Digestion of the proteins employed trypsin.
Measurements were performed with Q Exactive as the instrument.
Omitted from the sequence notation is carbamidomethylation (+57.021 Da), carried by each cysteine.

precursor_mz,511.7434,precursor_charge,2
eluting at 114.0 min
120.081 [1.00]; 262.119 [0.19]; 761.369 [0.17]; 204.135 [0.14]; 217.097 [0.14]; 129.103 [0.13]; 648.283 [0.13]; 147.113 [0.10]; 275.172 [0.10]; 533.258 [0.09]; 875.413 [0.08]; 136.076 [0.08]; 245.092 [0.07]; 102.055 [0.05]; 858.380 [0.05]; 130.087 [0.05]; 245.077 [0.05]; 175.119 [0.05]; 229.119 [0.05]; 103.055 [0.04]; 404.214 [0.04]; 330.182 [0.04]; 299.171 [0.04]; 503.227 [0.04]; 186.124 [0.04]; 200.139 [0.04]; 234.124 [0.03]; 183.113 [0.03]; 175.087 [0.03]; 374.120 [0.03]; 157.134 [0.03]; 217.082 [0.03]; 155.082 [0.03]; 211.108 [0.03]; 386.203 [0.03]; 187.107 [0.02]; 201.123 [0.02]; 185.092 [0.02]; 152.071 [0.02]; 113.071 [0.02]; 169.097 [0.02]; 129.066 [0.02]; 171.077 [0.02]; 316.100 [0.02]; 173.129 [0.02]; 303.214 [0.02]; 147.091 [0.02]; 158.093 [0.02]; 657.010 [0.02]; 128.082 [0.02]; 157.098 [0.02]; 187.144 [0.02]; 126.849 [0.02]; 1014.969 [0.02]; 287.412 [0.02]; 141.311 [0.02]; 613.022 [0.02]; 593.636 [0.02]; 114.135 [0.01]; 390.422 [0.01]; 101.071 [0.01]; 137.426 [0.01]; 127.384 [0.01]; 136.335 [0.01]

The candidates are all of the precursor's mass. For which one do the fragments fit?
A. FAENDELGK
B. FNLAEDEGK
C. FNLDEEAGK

Option: C; peptide: FNLDEEAGK. Count of matched b and y ions: 3 for A, 6 for B and 9 for C.

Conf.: 99%
Marked peaks: internal AG-CO = 101.071; Imm-E = 102.055; Imm-F = 120.081; internal AG = 129.066; y1-H2O = 129.103; y1-NH3 = 130.087; y1 = 147.113; y2-H2O = 186.124; y2-NH3 = 187.107; internal LD-CO = 201.123; y2 = 204.135; internal DE-CO = 217.082; internal LD = 229.119; a2 = 234.124; internal DE = 245.077; b2-NH3 = 245.092; b2 = 262.119; y3 = 275.172; internal DEE = 374.120; y4-H2O = 386.203; y4 = 404.214; precursor-NH3 2+ = 503.227; y5 = 533.258; y6 = 648.283; y7 = 761.369; y8-NH3 = 858.380; y8 = 875.413